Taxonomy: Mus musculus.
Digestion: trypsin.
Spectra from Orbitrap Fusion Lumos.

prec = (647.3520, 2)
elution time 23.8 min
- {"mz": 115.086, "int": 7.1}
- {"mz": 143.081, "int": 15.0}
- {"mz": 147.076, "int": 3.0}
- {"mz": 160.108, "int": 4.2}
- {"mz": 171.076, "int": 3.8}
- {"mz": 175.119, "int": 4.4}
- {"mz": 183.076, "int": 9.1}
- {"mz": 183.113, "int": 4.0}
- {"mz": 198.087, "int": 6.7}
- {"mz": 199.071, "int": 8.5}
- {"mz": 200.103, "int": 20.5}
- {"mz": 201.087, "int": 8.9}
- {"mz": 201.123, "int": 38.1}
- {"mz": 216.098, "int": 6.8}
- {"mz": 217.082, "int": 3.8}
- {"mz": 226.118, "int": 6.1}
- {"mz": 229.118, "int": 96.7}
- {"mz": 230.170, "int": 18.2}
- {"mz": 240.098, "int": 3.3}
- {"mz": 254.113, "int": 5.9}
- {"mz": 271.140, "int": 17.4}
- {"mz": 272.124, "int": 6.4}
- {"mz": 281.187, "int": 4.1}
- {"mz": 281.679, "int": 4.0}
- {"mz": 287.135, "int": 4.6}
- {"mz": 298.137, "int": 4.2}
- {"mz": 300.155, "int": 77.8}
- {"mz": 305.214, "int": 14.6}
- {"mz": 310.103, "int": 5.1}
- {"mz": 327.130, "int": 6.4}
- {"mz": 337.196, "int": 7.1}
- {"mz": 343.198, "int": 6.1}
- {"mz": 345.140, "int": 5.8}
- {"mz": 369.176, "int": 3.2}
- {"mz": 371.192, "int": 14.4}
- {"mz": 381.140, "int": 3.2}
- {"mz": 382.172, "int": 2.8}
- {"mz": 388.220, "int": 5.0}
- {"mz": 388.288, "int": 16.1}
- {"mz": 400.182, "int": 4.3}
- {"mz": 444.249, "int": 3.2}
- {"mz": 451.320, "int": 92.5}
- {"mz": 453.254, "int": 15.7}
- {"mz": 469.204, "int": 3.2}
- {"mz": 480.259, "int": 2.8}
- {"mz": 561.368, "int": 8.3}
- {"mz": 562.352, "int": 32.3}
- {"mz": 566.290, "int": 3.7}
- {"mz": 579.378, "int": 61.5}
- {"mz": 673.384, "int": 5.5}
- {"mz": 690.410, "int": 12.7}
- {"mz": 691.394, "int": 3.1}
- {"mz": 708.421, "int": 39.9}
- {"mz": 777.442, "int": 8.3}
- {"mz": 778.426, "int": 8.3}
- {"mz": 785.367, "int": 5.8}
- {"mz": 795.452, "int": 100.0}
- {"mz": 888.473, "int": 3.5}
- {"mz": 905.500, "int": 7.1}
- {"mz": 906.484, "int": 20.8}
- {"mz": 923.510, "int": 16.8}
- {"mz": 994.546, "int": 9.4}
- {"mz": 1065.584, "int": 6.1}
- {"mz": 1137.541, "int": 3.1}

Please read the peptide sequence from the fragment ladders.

From precursor m/z 647.3520 and charge 2+, the neutral mass comes to 1292.689 Da.

y series, C-terminal end first, starting from the mass of water plus a proton (19.018):
y1 451.320: +432.302 = K(+304.21)
y2 579.378: +128.058 = Q
y3 708.421: +129.043 = E
y4 795.452: +87.031 = S
y5 923.510: +128.058 = Q
y6 994.546: +71.036 = A
y7 1065.584: +71.038 = A
Delta mass, final y ion to intact peptide (MH+): 228.11 = a mass that would fit D + L/I, or E + V, or M + P

Series: b; read from: N-terminus; start: a proton (1.007):
b2 229.118: +228.111 = a mass that would fit D + L/I, or E + V, or M + P
b3 300.155: +71.037 = A
b4 371.192: +71.037 = A

The steps fix {228.111}AAQSEQK(tmtpro), where a mass stands for residues that they leave open.

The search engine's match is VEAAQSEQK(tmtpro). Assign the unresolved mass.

228.111 Da is VE, whose residues add up to 228.111.
Its calculated mass is 1292.690 Da, and the precursor gives 1292.689.

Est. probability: 99%
Matched peaks: 115.086 = int AA-CO, 143.081 = int AA, 183.076 = int EA-H2O, 198.087 = int QS-H2O, 199.071 = int SE-H2O, 200.103 = int AQ, 201.087 = int EA, 201.123 = a2, 216.098 = int QS, 217.082 = int SE, 229.118 = b2, 254.113 = int EAA-H2O, 271.140 = int AAQ, 272.124 = int EAA, 287.135 = int AQS, 300.155 = b3, 305.214 = intact tag, 327.130 = int QSE-H2O, 343.198 = a4, 345.140 = int QSE, 371.192 = b4, 400.182 = int EAAQ, 451.320 = y1, 453.254 = y5-H2O^2, 561.368 = y2-H2O, 562.352 = y2-NH3, 579.378 = y2, 690.410 = y3-H2O, 691.394 = y3-NH3, 708.421 = y3, 777.442 = y4-H2O, 778.426 = y4-NH3, 795.452 = y4, 905.500 = y5-H2O, 906.484 = y5-NH3, 923.510 = y5, 994.546 = y6, 1065.584 = y7